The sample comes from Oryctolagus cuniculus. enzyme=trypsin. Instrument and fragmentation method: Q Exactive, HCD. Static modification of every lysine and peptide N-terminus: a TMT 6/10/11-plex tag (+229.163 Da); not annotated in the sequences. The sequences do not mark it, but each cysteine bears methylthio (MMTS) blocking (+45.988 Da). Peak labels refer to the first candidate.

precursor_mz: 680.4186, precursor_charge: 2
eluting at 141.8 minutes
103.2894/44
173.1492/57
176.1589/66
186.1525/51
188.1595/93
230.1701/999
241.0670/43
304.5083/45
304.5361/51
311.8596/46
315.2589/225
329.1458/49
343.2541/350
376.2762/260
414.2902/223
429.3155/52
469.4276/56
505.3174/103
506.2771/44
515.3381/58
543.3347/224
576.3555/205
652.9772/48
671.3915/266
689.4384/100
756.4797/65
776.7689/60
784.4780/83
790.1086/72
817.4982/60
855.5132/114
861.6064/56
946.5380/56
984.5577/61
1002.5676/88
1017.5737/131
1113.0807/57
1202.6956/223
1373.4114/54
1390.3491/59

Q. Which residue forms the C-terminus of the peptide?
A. It is lysine (K).

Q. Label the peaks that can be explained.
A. 376.2762 (y1); 505.3174 (y2); 576.3555 (y3); 689.4384 (y4); 817.4982 (y5); 946.5380 (y6); 1017.5737 (y7); 343.2541 (b1); 414.2902 (b2); 543.3347 (b3); 671.3915 (b4); 784.4780 (b5); 855.5132 (b6); 984.5577 (b7); 315.2589 (a1); 515.3381 (a3); 756.4797 (a5); 329.1458 (AEQ internal); 230.1701 (cleaved tag)

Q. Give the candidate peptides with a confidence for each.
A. LAEQIAEK
Confidence: confident, 98%

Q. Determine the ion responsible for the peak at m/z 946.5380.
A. The signal at m/z 946.5380 corresponds to y6, namely the last 6 residues (EQIAEK), charge 1+.

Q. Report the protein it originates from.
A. NADH dehydrogenase [ubiquinone] 1 alpha subcomplex subunit 10, mitochondrial (NDUFA10, A0A5F9D9G8), residues 73 to 80; the same sequence is also encoded elsewhere (other genes: 1).

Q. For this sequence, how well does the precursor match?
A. By calculation the m/z is 680.4160, which means an error of +3.8 ppm.